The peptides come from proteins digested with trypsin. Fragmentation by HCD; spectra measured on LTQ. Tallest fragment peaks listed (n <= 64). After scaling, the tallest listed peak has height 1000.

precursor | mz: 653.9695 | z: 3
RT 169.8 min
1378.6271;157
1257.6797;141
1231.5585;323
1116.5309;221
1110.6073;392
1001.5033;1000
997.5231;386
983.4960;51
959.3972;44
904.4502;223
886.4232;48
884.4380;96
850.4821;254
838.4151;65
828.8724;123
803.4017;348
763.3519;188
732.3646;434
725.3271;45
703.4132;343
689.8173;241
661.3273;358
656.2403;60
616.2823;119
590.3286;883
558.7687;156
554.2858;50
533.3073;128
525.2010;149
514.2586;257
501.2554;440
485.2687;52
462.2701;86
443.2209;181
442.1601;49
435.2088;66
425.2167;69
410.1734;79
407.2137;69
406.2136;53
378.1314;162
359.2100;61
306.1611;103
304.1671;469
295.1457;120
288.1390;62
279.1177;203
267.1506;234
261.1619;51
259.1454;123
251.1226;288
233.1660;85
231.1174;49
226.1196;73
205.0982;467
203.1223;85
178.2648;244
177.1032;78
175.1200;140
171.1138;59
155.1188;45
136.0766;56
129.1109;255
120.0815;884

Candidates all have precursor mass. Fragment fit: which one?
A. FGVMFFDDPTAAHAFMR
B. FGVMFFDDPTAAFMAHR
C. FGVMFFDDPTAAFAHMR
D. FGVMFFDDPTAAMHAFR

FGVMFFDDPTAAFAHMR, option C. Count the b and y ions that match: 20 for A, 20 for B, 22 for C and 19 for D.

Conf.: 99%
Labelled peaks: immonium F 120.08, y1 175.12, a2 177.10, internal VM-CO 203.12, b2 205.10, internal VM 231.12, internal MF-CO 251.12, internal FF-CO 267.15, internal MF 279.12, internal GVM 288.14, internal FF 295.15, b3 304.17, y2 306.16, internal FDD 378.13, a4 407.21, internal FFD 410.17, b4 435.21, y3 443.22, y9++ 501.26, y4 514.26, internal FFDD 525.20, y10++ 558.77, y11++ 616.28, y5 661.33, y12++ 689.82, y6 732.36, y13++ 763.35, y7 803.40, y14++ 828.87, y8 904.45, b8 959.40, y9-H2O 983.50, y9 1001.50, y10 1116.53, y11 1231.56, y12 1378.63